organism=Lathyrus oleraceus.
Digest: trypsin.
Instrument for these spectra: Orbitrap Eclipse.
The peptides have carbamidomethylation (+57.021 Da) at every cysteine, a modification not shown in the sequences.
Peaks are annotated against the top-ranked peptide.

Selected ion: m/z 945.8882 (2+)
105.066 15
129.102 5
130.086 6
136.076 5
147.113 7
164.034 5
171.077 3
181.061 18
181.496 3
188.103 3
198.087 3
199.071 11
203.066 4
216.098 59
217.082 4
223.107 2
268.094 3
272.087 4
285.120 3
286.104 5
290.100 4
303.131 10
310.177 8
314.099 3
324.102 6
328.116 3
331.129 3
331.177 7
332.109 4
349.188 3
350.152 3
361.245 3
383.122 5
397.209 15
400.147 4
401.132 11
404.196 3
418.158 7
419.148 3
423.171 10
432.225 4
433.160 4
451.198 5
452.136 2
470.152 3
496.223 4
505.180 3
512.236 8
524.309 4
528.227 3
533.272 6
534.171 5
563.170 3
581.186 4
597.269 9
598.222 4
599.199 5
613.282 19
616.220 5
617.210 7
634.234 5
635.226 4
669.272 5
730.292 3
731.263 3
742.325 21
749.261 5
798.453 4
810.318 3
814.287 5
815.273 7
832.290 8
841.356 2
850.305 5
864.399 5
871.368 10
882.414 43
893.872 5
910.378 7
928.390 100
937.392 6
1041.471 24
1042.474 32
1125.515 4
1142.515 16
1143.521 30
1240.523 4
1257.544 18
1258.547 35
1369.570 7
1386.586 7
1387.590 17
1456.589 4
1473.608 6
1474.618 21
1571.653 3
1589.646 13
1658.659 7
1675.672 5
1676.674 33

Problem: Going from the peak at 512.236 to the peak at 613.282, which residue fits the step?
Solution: Gap: 101.046 | Match: threonine (T) | Residue mass: 101.048

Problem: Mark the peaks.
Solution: 147.113 = y1 +K, 310.177 = y2 +Y, 397.209 = y3 +S, 512.236 = y4 +D, 613.282 = y5 +T, 742.325 = y6 +E, 871.368 = y7 +E, 928.390 = y8 +G, 1041.471 = y9 +I, 1142.515 = y10 +T, 1257.544 = y11 +D, 1386.586 = y12 +E, 1473.608 = y13 +S, 1675.672 = y15 +SD, 216.098 = b2 +SQ, 303.131 = b3 +S, 418.158 = b4 +D, 634.234 = b6 +SE, 749.261 = b7 +D, 850.305 = b8 +T, 129.102 = y1-H2O, 130.086 = y1-NH3, 910.378 = y8-H2O, 1240.523 = y11-NH3, 1369.570 = y12-NH3, 1456.589 = y13-NH3, 1658.659 = y15-NH3, 893.872 = y16-NH3²⁺, 198.087 = b2-H2O, 199.071 = b2-NH3, 285.120 = b3-H2O, 286.104 = b3-NH3, 400.147 = b4-H2O, 401.132 = b4-NH3, 616.220 = b6-H2O, 617.210 = b6-NH3, 832.290 = b8-H2O, 188.103 = a2, 203.066 = internal-SD, 217.082 = internal-SE, 272.087 = internal-SDS-H2O, 290.100 = internal-SDS, 314.099 = internal-DSE-H2O, 332.109 = internal-DSE, 433.160 = internal-SEDT, 136.076 = Y immonium

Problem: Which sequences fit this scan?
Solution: SQSDSEDTIGEETDSYK [99%]

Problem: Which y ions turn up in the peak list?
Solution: y1, y2, y3, y4, y5, y6, y7, y8, y9, y10, y11, y12, y13 and y15.

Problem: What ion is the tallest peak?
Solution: At m/z 928.390 the ion is y8, which denotes the last 8 residues (GEETDSYK), charge 1+.

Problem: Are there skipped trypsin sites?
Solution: It has none.

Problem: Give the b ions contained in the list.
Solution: b2, b3, b4, b6, b7 and b8.